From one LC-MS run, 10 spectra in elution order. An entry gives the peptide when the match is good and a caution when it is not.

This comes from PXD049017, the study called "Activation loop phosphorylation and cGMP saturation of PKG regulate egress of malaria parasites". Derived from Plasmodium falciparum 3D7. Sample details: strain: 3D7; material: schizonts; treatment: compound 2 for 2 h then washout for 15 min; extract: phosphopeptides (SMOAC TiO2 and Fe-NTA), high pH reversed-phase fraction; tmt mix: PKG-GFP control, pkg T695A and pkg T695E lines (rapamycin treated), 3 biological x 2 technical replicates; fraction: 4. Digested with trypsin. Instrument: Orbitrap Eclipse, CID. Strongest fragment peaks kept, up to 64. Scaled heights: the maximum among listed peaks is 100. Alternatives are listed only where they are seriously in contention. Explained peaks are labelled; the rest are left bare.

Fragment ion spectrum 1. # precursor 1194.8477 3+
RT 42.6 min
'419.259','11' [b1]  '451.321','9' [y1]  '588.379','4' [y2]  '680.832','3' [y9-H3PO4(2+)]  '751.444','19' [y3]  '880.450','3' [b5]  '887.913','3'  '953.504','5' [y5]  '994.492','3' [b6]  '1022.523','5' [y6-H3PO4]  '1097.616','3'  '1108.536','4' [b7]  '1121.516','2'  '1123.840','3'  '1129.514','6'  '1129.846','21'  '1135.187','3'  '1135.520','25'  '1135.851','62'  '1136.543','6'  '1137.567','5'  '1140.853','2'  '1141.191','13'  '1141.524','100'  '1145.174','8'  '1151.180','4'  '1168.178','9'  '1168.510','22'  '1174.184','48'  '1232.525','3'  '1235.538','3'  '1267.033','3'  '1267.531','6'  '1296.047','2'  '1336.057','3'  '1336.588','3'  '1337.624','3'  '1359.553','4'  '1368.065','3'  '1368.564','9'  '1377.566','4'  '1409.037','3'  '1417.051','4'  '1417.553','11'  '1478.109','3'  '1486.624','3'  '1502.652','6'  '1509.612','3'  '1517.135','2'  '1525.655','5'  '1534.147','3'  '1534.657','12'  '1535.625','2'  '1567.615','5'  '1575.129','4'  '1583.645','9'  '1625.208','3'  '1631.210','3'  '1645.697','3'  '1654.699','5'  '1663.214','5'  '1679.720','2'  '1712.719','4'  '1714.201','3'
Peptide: (+304.21)-NPNSYNNNNNM(+15.99)NSYYSHNS(+79.97)SDYHK(+304.21) [0.70]; else (+304.21)-NPNSYNNNNNM(+15.99)NSYYS(+79.97)HNSSDYHK(+304.21) [0.10]
The doubt is over which residue is modified.

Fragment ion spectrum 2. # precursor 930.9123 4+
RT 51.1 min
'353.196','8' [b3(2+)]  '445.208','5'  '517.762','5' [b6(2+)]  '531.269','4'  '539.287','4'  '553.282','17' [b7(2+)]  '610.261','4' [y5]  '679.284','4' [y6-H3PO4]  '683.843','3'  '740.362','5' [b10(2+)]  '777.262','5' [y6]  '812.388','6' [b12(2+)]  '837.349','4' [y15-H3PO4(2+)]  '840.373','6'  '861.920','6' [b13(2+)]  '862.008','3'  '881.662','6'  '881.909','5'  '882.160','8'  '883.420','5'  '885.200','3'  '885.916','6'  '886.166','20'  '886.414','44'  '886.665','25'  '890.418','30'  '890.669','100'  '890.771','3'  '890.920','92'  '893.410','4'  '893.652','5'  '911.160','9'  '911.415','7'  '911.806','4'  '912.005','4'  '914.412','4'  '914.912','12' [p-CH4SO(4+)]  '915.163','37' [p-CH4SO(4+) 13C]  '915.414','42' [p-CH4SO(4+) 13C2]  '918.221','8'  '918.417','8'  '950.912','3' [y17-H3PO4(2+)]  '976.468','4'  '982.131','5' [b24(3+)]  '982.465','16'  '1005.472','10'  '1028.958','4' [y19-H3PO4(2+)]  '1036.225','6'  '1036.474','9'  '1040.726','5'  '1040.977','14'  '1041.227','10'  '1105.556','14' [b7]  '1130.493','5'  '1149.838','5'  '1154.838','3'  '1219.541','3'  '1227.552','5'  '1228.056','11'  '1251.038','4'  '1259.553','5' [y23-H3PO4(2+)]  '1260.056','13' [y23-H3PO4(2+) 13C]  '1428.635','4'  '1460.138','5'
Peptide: (+304.21)-REDNNTAPYNSGVNLSSSSNFRNDS(+79.97)SSNM(+15.99)R [0.75]; else (+304.21)-REDNNTAPYNSGVNLSSSSNFRNDSSS(+79.97)NM(+15.99)R [0.05]
The doubt is over which residue is modified.

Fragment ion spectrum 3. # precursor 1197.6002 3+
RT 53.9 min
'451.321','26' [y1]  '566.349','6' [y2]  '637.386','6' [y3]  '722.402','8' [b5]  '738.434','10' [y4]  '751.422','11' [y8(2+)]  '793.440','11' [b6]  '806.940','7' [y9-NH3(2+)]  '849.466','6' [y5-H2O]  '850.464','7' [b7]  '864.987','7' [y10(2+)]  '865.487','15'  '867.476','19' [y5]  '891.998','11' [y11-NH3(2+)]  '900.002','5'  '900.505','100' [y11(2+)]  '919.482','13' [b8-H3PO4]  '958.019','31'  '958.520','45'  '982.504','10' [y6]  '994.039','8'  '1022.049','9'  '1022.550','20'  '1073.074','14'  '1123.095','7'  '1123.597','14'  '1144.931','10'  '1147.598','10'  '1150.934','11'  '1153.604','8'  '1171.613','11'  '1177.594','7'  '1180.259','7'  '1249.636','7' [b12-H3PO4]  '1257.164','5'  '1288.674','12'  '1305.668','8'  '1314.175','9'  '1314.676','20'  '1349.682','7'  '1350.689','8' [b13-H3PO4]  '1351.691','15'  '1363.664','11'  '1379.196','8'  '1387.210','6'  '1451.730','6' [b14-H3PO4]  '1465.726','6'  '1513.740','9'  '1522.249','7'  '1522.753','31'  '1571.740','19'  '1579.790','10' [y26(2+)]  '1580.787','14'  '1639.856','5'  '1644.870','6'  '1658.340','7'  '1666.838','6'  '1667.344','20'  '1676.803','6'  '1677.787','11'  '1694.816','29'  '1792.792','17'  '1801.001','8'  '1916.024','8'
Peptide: (+304.21)-GASTTAGS(+79.97)TTGATTGANAVQSK(+304.21)DETADK(+304.21) [0.65]; else (+304.21)-GASTTAGSTT(+79.97)GATTGANAVQSK(+304.21)DETADK(+304.21) [0.15]; else (+304.21)-GASTTAGST(+79.97)TGATTGANAVQSK(+304.21)DETADK(+304.21) [0.15]
The doubt is over which residue is modified.

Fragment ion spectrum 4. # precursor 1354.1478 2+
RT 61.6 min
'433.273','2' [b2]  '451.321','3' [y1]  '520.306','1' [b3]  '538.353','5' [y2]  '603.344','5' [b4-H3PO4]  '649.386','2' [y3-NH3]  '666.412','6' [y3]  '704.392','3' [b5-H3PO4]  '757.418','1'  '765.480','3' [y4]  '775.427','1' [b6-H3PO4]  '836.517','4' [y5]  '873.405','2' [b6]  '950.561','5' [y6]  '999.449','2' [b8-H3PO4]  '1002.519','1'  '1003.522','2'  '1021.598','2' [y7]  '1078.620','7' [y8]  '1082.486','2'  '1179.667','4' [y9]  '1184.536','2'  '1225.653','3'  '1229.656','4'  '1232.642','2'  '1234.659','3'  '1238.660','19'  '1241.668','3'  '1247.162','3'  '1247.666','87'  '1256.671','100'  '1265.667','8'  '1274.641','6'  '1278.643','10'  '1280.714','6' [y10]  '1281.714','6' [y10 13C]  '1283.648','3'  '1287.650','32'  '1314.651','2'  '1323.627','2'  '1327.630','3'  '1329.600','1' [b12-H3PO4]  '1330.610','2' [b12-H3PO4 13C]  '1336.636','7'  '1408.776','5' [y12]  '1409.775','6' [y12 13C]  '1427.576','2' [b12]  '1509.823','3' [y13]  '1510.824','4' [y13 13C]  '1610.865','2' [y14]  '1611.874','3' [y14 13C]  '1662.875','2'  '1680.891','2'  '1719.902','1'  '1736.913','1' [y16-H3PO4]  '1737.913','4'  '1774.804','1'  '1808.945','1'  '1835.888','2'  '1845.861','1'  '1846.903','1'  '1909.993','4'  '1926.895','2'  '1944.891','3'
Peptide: (+304.21)-GAST(+79.97)TAGS(+79.97)TTGATTGANAVQSK(+304.21) [0.75]; else (+304.21)-GASTT(+79.97)AGS(+79.97)TTGATTGANAVQSK(+304.21) [0.20]
The doubt is over which residue is modified.

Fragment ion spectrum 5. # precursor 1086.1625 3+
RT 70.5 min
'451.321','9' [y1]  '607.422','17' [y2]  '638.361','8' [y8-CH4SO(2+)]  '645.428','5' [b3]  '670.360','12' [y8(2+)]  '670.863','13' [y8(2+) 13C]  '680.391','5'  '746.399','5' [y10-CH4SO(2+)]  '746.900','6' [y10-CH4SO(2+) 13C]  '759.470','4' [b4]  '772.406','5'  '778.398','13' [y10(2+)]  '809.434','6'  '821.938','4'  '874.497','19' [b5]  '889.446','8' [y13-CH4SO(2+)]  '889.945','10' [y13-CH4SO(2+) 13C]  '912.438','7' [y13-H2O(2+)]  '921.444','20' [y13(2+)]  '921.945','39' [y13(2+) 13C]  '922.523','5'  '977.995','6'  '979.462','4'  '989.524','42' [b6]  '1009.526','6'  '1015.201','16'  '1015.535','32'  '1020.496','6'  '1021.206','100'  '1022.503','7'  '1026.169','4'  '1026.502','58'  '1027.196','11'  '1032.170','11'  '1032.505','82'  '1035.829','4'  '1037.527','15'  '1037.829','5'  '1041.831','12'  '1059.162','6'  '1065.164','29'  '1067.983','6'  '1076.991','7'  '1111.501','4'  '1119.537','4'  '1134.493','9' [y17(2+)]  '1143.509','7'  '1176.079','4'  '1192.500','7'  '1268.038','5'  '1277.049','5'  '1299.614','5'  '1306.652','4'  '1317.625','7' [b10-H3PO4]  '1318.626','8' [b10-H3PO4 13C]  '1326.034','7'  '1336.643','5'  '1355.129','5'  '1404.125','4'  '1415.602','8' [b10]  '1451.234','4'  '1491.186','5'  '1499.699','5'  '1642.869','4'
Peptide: (+304.21)-NILNDDGS(+79.97)SDGNDTDVHSM(+15.99)FDRK(+304.21) [0.55]; else (+304.21)-NILNDDGSS(+79.97)DGNDTDVHSM(+15.99)FDRK(+304.21) [0.35]
The doubt is over which residue is modified.

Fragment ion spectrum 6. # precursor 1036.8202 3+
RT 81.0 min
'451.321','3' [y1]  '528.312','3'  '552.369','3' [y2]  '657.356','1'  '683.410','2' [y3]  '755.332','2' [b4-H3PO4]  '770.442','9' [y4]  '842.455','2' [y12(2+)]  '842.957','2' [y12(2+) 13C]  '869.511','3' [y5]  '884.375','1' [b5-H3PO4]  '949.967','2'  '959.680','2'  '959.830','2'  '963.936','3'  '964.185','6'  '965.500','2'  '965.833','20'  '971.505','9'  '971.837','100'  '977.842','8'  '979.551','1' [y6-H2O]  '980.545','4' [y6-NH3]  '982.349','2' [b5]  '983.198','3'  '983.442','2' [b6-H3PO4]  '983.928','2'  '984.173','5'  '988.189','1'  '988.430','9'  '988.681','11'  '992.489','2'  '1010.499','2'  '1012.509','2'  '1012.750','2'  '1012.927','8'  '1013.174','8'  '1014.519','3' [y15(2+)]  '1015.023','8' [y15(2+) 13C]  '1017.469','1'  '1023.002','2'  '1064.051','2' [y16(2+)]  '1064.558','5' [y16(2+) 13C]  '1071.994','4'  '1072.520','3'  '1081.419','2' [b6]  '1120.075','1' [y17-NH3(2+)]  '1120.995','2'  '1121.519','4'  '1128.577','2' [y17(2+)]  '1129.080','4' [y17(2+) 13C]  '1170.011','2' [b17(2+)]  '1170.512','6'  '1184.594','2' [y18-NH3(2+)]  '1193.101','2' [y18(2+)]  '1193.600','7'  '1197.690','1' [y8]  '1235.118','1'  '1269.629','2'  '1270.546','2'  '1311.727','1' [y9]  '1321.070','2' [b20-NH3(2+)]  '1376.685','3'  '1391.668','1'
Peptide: (+304.21)-AS(+79.97)T(+79.97)EEVSQERSENSIQVSMTK(+304.21) [0.99]
Mass error: +0.2 ppm

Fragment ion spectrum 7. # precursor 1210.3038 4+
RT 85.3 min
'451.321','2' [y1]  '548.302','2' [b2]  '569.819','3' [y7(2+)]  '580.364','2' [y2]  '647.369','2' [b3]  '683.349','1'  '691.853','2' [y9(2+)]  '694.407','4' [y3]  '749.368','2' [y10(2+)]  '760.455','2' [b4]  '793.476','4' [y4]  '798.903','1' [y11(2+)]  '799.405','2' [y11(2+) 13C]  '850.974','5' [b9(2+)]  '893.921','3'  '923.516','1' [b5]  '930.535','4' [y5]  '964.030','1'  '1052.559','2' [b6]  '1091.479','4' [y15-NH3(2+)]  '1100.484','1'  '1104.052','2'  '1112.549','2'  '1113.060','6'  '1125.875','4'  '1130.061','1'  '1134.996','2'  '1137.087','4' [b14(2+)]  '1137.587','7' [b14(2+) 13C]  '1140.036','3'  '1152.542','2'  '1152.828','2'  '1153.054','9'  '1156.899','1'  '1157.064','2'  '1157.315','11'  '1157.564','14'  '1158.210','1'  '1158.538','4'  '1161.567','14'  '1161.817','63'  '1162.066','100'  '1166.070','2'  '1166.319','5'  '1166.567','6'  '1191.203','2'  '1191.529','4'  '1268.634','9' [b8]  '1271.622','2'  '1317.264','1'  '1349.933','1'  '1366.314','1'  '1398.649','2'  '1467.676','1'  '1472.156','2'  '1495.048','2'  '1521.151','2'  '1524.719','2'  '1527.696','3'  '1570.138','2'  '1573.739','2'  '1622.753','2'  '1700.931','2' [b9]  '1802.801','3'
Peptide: (+304.21)-QDVLYETDK(+304.21)PQTMDEAS(+79.97)YEET(+79.97)VDEDAHHVNEK(+304.21) [0.40]; else (+304.21)-QDVLYETDK(+304.21)PQTMDEAS(+79.97)Y(+79.97)EETVDEDAHHVNEK(+304.21) [0.30]; else (+304.21)-QDVLYETDK(+304.21)PQTMDEASY(+79.97)EET(+79.97)VDEDAHHVNEK(+304.21) [0.10]; else (+304.21)-QDVLYETDK(+304.21)PQT(+79.97)MDEAS(+79.97)YEETVDEDAHHVNEK(+304.21) [0.05]
The doubt is over which residue is modified.

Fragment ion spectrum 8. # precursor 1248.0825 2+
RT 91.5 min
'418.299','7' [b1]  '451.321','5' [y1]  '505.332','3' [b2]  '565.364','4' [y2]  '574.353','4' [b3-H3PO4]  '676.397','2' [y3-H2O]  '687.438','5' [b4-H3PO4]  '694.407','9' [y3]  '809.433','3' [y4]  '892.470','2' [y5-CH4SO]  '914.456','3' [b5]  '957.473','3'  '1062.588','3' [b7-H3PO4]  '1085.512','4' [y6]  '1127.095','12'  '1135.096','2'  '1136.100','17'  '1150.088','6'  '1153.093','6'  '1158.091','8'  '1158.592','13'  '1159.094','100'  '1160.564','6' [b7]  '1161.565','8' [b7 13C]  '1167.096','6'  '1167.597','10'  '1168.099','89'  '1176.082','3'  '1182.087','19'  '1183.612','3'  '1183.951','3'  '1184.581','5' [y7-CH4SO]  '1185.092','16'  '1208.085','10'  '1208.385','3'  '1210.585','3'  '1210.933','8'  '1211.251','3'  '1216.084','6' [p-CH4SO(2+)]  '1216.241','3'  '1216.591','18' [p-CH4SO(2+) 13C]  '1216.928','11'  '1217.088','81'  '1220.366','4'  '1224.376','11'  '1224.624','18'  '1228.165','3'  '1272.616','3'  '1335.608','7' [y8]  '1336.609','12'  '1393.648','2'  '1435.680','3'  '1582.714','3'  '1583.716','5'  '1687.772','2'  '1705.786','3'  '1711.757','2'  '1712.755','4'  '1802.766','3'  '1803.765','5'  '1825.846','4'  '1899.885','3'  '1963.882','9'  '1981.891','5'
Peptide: (+304.21)-ISS(+79.97)IEM(+15.99)VSYEM(+15.99)DENK(+304.21) [0.85]
Mass error: -0.0 ppm

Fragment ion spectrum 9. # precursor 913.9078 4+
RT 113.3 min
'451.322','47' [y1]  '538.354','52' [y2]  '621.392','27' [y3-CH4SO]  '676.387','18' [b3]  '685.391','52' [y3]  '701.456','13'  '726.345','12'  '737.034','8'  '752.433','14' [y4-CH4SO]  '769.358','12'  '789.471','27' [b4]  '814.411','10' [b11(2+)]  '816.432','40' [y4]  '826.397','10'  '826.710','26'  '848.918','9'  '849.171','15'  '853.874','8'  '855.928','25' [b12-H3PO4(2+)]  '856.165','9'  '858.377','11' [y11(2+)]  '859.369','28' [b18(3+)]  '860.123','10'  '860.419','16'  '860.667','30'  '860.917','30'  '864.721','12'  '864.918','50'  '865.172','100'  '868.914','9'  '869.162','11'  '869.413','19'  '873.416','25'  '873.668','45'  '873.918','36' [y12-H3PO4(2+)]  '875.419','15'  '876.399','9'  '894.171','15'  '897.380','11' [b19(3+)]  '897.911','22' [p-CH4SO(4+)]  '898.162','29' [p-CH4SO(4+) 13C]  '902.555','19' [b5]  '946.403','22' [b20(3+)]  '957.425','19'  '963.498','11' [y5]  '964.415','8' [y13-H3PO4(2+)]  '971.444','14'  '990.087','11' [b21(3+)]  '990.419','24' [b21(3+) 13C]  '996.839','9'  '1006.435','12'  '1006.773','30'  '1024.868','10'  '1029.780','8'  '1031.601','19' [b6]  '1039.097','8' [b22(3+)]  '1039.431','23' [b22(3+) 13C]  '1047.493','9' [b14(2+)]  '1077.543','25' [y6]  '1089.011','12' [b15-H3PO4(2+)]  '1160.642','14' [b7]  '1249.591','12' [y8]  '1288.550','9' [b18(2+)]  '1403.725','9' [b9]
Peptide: (+304.21)-LEEIIEENESHT(+79.97)ERT(+79.97)EGDNFMM(+15.99)SK(+304.21) [0.85]; else (+304.21)-LEEIIEENES(+79.97)HTERT(+79.97)EGDNFMM(+15.99)SK(+304.21) [0.10]
The doubt is over which residue is modified.
Mass error: +0.3 ppm

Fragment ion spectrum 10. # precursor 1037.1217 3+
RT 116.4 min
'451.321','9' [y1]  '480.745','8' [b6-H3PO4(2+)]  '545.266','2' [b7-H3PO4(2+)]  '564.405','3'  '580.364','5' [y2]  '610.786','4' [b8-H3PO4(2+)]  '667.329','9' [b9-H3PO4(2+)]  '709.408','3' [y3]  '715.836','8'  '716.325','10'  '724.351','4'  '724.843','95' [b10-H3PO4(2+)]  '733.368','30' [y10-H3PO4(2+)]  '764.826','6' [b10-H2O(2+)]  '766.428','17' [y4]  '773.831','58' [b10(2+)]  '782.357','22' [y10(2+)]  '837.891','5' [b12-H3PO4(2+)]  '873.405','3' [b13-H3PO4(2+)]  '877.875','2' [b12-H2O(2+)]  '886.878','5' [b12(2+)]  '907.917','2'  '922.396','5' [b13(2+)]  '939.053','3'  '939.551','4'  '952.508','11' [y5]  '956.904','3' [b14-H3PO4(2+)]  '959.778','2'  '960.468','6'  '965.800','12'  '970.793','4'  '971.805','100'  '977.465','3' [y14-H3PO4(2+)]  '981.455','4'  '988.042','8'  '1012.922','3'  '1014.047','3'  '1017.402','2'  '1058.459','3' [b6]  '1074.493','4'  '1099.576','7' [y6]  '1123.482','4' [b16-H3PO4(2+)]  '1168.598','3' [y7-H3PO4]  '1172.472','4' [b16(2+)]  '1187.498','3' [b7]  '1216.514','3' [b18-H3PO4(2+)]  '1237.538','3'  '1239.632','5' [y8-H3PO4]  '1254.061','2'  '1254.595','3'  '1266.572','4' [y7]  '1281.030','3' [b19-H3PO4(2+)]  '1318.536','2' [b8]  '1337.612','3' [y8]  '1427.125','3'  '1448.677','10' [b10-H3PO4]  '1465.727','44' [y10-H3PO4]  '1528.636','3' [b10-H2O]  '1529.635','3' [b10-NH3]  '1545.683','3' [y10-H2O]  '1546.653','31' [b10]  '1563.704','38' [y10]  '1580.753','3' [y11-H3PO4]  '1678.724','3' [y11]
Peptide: (+304.21)-S(+79.97)NSRNDEMLDPEAS(+79.97)FWGEEK(+304.21) [0.75]; else (+304.21)-SNS(+79.97)RNDEMLDPEAS(+79.97)FWGEEK(+304.21) [0.25]
The doubt is over which residue is modified.